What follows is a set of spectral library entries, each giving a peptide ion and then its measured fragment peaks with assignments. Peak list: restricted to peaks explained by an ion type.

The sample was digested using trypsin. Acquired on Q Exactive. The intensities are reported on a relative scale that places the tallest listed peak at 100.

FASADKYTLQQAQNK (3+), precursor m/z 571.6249
[101.071]=3 Q immonium
[120.081]=100 F immonium
[129.102]=28 y1-H2O
[131.082]=3 y2++
[136.076]=5 Y immonium
[147.112]=7 y1
[159.077]=3 int. AS
[191.118]=31 a2
[215.139]=8 int. TL
[219.112]=15 b2
[244.129]=16 y2-NH3
[261.154]=3 y2
[389.215]=3 y3
[460.251]=9 y4
[588.301]=5 y5
[611.329]=4 y10++
[699.337]=4 y6-NH3
[716.366]=5 y6
[783.395]=4 y14++
[829.442]=5 y7
[930.491]=4 y8
[1093.543]=9 y9
Probability correct: 99%

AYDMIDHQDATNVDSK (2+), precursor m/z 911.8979
[129.102]=48 y1-H2O
[130.087]=15 y1-NH3
[136.076]=26 Y immonium
[147.113]=22 y1
[186.124]=6 int. NV-CO
[207.113]=34 a2
[214.119]=4 int. NV
[216.098]=7 int. TN
[216.135]=15 y2-H2O
[219.080]=5 int. DM-CO
[225.097]=4 int. DH-CO
[234.145]=89 y2
[235.107]=21 b2
[247.074]=8 int. DM
[253.093]=11 int. DH
[266.124]=7 int. HQ
[279.097]=12 int. YD
[331.161]=7 y3-H2O
[349.172]=33 y3
[350.134]=100 b3
[360.158]=5 int. DMI
[381.150]=11 int. DHQ
[448.239]=10 y4
[452.188]=4 int. HQDA
[453.182]=5 a4
[481.171]=7 b4
[496.176]=6 int. DHQD
[557.760]=4 y10++
[562.283]=9 y5
[663.329]=11 y6
[734.368]=11 y7
[818.346]=9 a7
[846.349]=12 b7
[849.395]=13 y8
[903.390]=4 precursor-NH3++
[959.441]=4 y9-H2O
[960.432]=9 y9-NH3
[974.400]=8 b8
[977.451]=8 y9
[1089.432]=13 b9
[1114.508]=12 y10
[1160.469]=8 b10
[1212.522]=4 y11-NH3
[1229.541]=11 y11
[1243.509]=7 b11-H2O
[1261.510]=4 b11
[1342.615]=4 y12
[1589.656]=5 b14
Probability correct: 99%

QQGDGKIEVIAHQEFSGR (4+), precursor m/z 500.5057
[120.081]=36 F immonium
[158.092]=12 y1-NH3
[175.119]=23 y1
[181.109]=11 int. AH-CO
[185.165]=23 int. VI-CO
[186.124]=42 int. GK
[201.123]=28 int. EV-CO
[209.103]=34 int. AH
[213.159]=10 int. VI
[215.139]=18 int. IE-CO
[229.118]=23 int. EV
[232.141]=14 y2
[239.114]=27 b2-H2O
[240.097]=39 b2-NH3
[243.134]=39 int. IE
[266.124]=13 int. HQ
[296.135]=8 b3-H2O
[319.173]=29 y3
[322.188]=11 int. IAH
[324.193]=8 int. IEV-H2O
[337.160]=8 int. AHQ
[342.202]=23 int. IEV
[353.170]=11 y6-H2O++
[411.162]=33 b4-H2O
[430.704]=65 y7++
[457.710]=12 y8-NH3++
[466.237]=72 y4
[468.181]=19 b5-H2O
[522.765]=21 y9++
[572.300]=17 y10++
[577.273]=11 y5-H2O
[595.284]=76 y5
[627.814]=11 y11-H2O++
[628.311]=11 y11-NH3++
[636.819]=13 y11++
[705.331]=17 y6-H2O
[706.316]=30 y6-NH3
[723.342]=100 y6
[860.401]=49 y7
[931.437]=54 y8
[1044.516]=17 y9
Probability correct: 99%